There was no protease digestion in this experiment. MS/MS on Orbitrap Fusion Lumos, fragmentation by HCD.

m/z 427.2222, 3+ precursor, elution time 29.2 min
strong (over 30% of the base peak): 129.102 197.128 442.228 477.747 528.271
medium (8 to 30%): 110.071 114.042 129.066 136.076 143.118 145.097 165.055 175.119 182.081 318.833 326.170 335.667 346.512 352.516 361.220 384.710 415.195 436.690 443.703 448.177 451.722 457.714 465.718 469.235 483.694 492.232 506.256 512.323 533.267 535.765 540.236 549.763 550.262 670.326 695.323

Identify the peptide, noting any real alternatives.
(-17.03)-QITAGRHGDSVR
Posterior probability: 0.99

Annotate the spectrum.
y10++ = 528.271, y9++ = 477.747, y8++ = 442.228, a2 = 197.128, y3 = 361.220, y10+++ = 352.516, y5 = 533.267, internal AG = 129.066, y1 = 175.119, Imm-H = 110.071, b3 = 326.170, y6 = 670.326, y9+++ = 318.833, y9-NH3++ = 469.235, y6++ = 335.667